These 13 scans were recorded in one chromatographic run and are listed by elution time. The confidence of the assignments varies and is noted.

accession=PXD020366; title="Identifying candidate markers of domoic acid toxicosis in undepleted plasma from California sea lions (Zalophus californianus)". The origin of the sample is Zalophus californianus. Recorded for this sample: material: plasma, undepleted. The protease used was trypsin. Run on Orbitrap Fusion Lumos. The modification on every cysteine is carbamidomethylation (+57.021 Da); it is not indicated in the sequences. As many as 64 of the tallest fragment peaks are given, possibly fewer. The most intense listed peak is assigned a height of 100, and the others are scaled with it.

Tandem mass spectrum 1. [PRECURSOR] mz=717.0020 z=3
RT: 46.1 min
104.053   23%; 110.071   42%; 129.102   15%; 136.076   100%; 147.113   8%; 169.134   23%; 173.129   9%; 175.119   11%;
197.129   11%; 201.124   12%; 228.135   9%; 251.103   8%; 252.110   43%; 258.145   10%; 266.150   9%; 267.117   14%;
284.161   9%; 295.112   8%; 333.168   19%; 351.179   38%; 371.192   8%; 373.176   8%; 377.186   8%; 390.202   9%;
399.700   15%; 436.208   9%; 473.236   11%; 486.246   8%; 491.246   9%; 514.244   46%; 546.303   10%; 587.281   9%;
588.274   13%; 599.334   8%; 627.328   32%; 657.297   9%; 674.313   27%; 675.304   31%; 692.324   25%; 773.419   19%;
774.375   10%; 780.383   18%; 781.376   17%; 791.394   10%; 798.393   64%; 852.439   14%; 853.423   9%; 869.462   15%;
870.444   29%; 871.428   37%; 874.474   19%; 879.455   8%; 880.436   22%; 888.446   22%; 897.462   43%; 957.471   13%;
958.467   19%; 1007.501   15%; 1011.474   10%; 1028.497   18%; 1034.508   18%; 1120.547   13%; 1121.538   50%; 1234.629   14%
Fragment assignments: none made
Proposed peptides: none found

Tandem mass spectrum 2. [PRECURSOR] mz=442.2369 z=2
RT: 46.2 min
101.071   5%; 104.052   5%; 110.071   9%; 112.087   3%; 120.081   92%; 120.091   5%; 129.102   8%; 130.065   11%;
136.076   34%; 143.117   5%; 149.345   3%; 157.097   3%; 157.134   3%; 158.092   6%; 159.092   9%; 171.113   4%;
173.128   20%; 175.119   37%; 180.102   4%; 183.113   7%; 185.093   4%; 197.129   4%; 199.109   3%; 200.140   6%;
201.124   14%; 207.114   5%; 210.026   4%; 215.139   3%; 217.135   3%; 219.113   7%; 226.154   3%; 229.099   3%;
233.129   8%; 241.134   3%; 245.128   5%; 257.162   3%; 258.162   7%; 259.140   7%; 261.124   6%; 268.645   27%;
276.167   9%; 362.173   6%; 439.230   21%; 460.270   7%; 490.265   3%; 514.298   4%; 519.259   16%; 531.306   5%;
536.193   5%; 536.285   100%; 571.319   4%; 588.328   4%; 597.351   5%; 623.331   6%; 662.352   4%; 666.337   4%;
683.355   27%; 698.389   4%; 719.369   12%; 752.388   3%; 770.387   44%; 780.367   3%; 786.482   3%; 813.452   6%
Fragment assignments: 175.119 is y1; 276.167 is y2; 439.230 is y3; 536.285 is y4; 268.645 is y4++; 683.355 is y5; 770.387 is y6; 201.124 is b2; 158.092 is y1-NH3; 259.140 is y2-NH3; 519.259 is y4-NH3; 183.113 is b2-H2O; 173.128 is a2; 217.135 is internal-FP-CO; 233.129 is internal-PY-CO; 245.128 is internal-FP; 261.124 is internal-PY; 362.173 is internal-PYT; 112.087 is imm(R-NH3); 120.081 is imm(F); 136.076 is imm(Y)
Proposed peptides:
#1 LSFPYTR (confidence 0.99)

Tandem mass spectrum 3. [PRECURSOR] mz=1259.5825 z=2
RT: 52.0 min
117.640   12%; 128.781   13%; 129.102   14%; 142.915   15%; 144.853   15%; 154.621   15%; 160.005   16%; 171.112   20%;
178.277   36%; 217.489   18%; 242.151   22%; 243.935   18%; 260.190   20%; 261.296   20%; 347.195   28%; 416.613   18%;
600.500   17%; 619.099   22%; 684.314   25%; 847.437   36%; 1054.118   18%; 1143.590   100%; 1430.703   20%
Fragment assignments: 347.195 is y3; 847.437 is y7; 1143.590 is y10; 1430.703 is y13; 171.112 is b2; 242.151 is b3; 129.102 is y1-H2O; 684.314 is internal-PAQCNL
Proposed peptides:
#1 AVAATDCAAQEATDPAQCNLLAEK (confidence 0.90)

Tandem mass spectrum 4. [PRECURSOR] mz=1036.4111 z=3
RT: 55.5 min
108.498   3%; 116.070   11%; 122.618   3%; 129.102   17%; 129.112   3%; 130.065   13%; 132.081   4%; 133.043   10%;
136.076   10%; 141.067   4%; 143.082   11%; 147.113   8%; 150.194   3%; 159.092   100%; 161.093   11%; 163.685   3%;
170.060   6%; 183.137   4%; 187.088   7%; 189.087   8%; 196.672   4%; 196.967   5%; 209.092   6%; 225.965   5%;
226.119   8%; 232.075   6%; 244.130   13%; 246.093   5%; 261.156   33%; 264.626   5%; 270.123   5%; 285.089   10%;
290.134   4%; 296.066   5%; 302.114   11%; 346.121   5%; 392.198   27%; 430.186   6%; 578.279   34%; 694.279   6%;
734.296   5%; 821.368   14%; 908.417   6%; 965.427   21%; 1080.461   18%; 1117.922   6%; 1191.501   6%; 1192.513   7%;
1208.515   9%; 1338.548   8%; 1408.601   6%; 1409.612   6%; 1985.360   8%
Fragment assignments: 147.113 is y1; 261.156 is y2; 392.198 is y3; 578.279 is y4; 821.368 is y6; 908.417 is y7; 965.427 is y8; 1080.461 is y9; 1208.515 is y10; 1408.601 is y12; 189.087 is b2; 129.102 is y1-H2O; 244.130 is y2-NH3; 1191.501 is y10-NH3; 161.093 is a2; 232.075 is internal-CA; 246.093 is internal-MN; 302.114 is internal-WD; 346.121 is internal-NCA; 430.186 is internal-GWW; 133.043 is imm(C(cam)); 136.076 is imm(Y); 159.092 is imm(W); 1192.513 is y10-NH3 13C; 1409.612 is y12 13C
Proposed peptides:
#1 STWDNDNDKYEGNCAEQDGSGWWMNK (confidence 0.90)

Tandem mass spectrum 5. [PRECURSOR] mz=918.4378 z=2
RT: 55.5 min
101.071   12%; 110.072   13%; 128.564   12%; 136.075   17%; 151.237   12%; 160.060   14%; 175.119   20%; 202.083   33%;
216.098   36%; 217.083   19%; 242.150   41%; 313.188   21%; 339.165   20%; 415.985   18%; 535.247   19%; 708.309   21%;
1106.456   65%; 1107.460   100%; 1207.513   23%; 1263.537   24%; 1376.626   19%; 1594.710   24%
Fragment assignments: none made
Proposed peptides: no peptide assigned

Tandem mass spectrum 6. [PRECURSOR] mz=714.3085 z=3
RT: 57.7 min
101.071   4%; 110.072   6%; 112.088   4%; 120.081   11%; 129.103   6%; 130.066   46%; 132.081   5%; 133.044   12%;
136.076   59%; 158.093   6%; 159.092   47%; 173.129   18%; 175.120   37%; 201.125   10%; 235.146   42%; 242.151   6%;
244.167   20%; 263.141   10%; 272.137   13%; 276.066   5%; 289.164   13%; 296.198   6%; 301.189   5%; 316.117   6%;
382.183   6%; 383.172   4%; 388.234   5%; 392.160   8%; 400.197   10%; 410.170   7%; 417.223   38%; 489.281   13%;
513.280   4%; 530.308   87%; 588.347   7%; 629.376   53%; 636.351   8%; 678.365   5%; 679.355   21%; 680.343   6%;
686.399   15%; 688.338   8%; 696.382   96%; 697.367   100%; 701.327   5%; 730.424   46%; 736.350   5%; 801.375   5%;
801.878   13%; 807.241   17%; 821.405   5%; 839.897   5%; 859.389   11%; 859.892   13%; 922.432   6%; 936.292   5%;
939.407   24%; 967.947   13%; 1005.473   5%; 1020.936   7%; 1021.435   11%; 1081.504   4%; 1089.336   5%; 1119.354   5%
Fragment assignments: 175.120 is y1; 289.164 is y2; 417.223 is y3; 530.308 is y4; 629.376 is y5; 730.424 is y6; 1021.435 is y17++; 263.141 is b2; 158.093 is y1-NH3; 272.137 is y2-NH3; 400.197 is y3-NH3; 513.280 is y4-NH3; 235.146 is a2; 173.129 is internal-TV-CO; 201.125 is internal-TV; 242.151 is internal-IQ; 101.071 is imm(Q); 112.088 is imm(R-NH3); 133.044 is imm(C(cam)); 136.076 is imm(Y); 159.092 is imm(W)
Proposed peptides:
#1 VYCDMTTESGGWTVIQNR and an aluminium ion in place of three protons (+23.958 Da), position not fixed by the fragments (confidence 0.40)
#2 anything else (confidence 0.60)

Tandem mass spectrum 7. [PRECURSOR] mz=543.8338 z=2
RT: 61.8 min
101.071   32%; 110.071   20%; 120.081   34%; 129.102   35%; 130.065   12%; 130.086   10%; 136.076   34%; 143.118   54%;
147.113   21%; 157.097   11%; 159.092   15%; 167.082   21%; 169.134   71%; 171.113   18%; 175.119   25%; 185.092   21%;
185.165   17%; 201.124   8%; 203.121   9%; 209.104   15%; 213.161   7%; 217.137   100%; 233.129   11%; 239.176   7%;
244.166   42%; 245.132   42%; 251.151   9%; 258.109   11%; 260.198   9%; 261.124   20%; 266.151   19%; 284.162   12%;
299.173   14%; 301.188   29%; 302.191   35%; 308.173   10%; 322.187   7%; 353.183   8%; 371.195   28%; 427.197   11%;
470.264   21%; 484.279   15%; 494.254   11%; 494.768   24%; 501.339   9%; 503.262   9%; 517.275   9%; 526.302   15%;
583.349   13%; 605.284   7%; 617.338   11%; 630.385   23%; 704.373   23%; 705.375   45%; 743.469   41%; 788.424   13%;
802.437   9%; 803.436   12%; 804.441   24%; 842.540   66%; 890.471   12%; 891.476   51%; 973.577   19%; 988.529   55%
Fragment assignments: 147.113 is y1; 260.198 is y2; 501.339 is y4; 630.385 is y5; 743.469 is y6; 842.540 is y7; 973.577 is y8; 245.132 is b2; 129.102 is y1-H2O; 130.086 is y1-NH3; 217.137 is a2; 353.183 is internal-IEQ-H2O; 371.195 is internal-IEQ; 470.264 is internal-VIEQ; 484.279 is internal-IEQI; 101.071 is imm(Q)
Proposed peptides:
#1 IMVIEQIIK (confidence 0.99)

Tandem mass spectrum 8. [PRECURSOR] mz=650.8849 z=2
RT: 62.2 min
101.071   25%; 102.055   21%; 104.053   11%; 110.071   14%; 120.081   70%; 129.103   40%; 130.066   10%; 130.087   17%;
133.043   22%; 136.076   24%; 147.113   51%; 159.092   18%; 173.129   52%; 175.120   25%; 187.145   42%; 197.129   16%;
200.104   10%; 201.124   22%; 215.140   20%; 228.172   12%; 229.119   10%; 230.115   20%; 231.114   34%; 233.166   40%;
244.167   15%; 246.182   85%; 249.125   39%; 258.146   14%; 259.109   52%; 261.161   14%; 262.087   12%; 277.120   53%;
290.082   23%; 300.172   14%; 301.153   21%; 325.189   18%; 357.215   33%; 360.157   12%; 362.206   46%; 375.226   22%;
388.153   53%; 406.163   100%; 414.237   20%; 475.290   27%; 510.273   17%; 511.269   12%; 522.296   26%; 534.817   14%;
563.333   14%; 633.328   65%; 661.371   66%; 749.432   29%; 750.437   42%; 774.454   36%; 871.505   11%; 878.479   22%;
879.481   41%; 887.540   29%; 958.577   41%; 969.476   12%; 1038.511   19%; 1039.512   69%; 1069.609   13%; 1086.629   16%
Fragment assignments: 147.113 is y1; 362.206 is y3; 475.290 is y4; 661.371 is y5; 774.454 is y6; 887.540 is y7; 958.577 is y8; 1086.629 is y9; 215.140 is b2; 414.237 is b4; 129.103 is y1-H2O; 130.087 is y1-NH3; 258.146 is y2-NH3; 1069.609 is y9-NH3; 534.817 is y9-H2O++; 197.129 is b2-H2O; 325.189 is b3-H2O; 187.145 is a2; 301.153 is internal-TQA; 101.071 is imm(Q); 159.092 is imm(W)
Proposed peptides:
#1 ITQALIWLSQK (confidence 0.99)

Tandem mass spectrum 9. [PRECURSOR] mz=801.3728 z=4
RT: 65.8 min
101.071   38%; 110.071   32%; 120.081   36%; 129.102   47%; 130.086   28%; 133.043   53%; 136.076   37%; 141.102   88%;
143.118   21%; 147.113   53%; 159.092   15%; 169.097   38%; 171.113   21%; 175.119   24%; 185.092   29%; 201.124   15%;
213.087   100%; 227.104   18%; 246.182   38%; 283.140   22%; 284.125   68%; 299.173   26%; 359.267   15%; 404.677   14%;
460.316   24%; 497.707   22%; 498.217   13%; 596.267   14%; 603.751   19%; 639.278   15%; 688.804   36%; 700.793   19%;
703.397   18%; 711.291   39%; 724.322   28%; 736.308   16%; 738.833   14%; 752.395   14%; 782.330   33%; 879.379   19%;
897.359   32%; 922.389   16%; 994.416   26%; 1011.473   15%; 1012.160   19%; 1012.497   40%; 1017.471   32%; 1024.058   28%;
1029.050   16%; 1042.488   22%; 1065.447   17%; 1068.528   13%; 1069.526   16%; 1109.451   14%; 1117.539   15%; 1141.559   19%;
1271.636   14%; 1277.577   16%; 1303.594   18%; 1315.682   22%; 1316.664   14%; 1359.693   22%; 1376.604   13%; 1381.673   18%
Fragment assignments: 147.113 is y1; 246.182 is y2; 359.267 is y3; 460.316 is y4; 703.397 is y6; 1359.693 is y12; 1069.526 is y19++; 169.097 is b2; 284.125 is b3; 879.379 is b9; 1065.447 is b11; 736.308 is b15++; 922.389 is b18++; 129.102 is y1-H2O; 130.086 is y1-NH3; 724.322 is b8-H2O; 141.102 is a2; 101.071 is imm(Q); 110.071 is imm(H); 133.043 is imm(C(cam))
Proposed peptides:
#1 APDAGGCLHADPDLGVLCPTGCQLQDTLVK and an aluminium ion in place of three protons (+23.958 Da), position not fixed by the fragments (confidence 0.40)
#2 anything else (confidence 0.60)

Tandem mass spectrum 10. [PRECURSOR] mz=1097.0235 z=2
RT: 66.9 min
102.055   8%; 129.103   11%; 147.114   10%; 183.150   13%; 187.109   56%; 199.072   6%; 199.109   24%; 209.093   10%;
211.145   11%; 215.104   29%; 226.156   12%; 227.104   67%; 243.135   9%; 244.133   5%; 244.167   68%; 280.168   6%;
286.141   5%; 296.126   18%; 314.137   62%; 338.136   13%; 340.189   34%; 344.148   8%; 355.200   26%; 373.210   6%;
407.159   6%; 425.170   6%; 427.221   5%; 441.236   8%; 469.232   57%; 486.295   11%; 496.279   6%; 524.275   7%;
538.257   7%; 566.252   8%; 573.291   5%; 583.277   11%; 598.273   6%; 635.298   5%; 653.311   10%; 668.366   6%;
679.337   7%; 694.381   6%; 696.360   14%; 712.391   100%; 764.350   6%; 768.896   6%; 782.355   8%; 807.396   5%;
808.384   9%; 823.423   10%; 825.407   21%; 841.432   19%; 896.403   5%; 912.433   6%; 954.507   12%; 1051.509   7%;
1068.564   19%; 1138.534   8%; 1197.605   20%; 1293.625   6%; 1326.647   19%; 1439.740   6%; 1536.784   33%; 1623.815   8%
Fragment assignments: 147.114 is y1; 244.167 is y2; 373.210 is y3; 486.295 is y4; 712.391 is y6; 841.432 is y7; 1068.564 is y9; 1197.605 is y10; 1326.647 is y11; 1439.740 is y12; 1536.784 is y13; 768.896 is y13++; 1623.815 is y14; 215.104 is b2; 344.148 is b3; 129.103 is y1-H2O; 226.156 is y2-H2O; 355.200 is y3-H2O; 694.381 is y6-H2O; 823.423 is y7-H2O; 187.109 is a2; 183.150 is internal-PL-CO; 199.109 is internal-EP-CO; 209.093 is internal-EP-H2O; 211.145 is internal-PL; 227.104 is internal-EP; 243.135 is internal-LE; 296.126 is internal-PES-H2O; 314.137 is internal-PES; 340.189 is internal-PLE; 427.221 is internal-ESPL; 469.232 is internal-PLEE; 524.275 is internal-PESPL; 583.277 is internal-PLEEN; 696.360 is internal-PLEENL; 102.055 is imm(E)
Proposed peptides:
#1 DVEPESPLEENLEPELEPK (confidence 0.99)

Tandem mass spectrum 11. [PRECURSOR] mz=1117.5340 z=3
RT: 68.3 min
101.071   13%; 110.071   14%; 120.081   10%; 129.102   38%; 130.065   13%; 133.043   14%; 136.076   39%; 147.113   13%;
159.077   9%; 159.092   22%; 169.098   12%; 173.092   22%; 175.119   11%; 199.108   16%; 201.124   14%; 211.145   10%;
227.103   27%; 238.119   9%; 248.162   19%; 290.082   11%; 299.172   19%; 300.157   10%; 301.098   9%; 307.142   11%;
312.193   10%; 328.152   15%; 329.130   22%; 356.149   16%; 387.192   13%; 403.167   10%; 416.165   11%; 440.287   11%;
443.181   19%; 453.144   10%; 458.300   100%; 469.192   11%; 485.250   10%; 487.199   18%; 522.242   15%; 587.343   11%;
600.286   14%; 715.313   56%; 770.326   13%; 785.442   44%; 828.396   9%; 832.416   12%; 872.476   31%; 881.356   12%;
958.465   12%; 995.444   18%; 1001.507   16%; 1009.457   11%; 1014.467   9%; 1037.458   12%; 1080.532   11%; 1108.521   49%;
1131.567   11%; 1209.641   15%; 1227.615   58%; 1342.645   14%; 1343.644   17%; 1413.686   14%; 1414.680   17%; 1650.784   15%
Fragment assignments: 147.113 is y1; 248.162 is y2; 458.300 is y4; 587.343 is y5; 785.442 is y7; 872.476 is y8; 1227.615 is y11; 1342.645 is y12; 1413.686 is y13; 995.444 is b7; 1108.521 is b8; 129.102 is y1-H2O; 440.287 is y4-H2O; 211.145 is b2-NH3; 300.157 is internal-ALD; 312.193 is internal-PLT; 328.152 is internal-PTE; 329.130 is internal-PAC; 356.149 is internal-PEE; 387.192 is internal-SALD; 403.167 is internal-CEI; 416.165 is internal-PACS; 443.181 is internal-PEES; 453.144 is internal-EYC; 487.199 is internal-PACSA; 600.286 is internal-PACSAL; 133.043 is imm(C(cam)); 136.076 is imm(Y); 159.092 is imm(W); 1343.644 is y12 13C; 1414.680 is y13 13C
Proposed peptides:
#1 VKWEYCEIPACSALDIADPEESPTEPLTK with an M+2 precursor (confidence 0.90)

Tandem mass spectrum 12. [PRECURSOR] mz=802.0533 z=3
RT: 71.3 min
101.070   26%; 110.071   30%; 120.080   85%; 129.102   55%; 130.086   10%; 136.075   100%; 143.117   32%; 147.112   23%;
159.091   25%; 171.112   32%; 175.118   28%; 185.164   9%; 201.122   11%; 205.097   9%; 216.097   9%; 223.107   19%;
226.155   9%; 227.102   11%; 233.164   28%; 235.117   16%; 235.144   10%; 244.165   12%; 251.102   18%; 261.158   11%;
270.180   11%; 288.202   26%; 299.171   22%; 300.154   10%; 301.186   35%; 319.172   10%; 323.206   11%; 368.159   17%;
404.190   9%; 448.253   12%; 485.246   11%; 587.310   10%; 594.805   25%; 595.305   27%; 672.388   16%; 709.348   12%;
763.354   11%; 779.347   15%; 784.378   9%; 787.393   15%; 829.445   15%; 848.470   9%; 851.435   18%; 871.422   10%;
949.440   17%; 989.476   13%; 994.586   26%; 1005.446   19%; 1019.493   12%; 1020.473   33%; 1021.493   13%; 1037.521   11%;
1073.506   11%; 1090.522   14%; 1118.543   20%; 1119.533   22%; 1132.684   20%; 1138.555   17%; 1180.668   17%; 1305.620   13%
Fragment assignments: 175.118 is y1; 288.202 is y2; 829.445 is y7; 989.476 is y8; 1090.522 is y9; 251.102 is b2; 1073.506 is y9-NH3; 223.107 is a2; 101.070 is imm(Q); 136.075 is imm(Y)
Proposed peptides:
#1 SYVYLELVGGTMTCGQIQDIR with an M+1 precursor (confidence 0.75)
#2 anything else (confidence 0.25)

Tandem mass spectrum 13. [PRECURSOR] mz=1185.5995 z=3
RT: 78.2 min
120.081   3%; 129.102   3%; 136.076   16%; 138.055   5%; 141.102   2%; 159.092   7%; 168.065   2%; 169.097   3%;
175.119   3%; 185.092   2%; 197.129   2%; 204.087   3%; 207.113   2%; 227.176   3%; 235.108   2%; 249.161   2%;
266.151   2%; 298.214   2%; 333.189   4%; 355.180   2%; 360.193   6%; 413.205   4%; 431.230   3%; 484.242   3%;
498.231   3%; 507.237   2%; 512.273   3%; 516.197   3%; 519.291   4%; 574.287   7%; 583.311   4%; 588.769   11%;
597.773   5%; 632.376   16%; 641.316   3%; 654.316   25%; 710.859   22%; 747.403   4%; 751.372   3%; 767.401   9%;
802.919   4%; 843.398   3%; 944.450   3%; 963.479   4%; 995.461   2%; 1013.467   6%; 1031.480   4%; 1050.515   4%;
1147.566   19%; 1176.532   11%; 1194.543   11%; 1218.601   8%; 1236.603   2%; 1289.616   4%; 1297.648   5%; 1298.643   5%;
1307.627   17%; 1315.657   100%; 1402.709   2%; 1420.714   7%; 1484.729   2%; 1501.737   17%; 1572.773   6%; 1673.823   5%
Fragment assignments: 175.119 is y1; 333.189 is y3; 519.291 is y5; 632.376 is y6; 747.403 is y7; 963.479 is y9; 1050.515 is y10; 1147.566 is y11; 574.287 is y11++; 1218.601 is y12; 1315.657 is y13; 1501.737 is y14; 751.372 is y14++; 1572.773 is y15; 1673.823 is y16; 169.097 is b2; 484.242 is b5; 583.311 is b6; 843.398 is b8; 944.450 is b9; 1031.480 is b10; 1194.543 is b11; 1307.627 is b12; 1420.714 is b13; 1297.648 is y13-H2O; 1013.467 is b10-H2O; 1176.532 is b11-H2O; 1289.616 is b12-H2O; 1402.709 is b13-H2O; 141.102 is a2; 185.092 is internal-PS; 207.113 is internal-AY-CO; 227.176 is internal-LL; 235.108 is internal-AY; 266.151 is internal-PAP; 298.214 is internal-LLA; 355.180 is internal-AWP; 413.205 is internal-PSVE; 512.273 is internal-PSVEV; 516.197 is internal-PSSED; 641.316 is internal-PSVEVE; 136.076 is imm(Y); 159.092 is imm(W); 1298.643 is y13-H2O 13C
Proposed peptides:
#1 APSVEVEMTSYLLLAYLTAWPAPSSEDLSVASR with an M+1 precursor (confidence 0.98)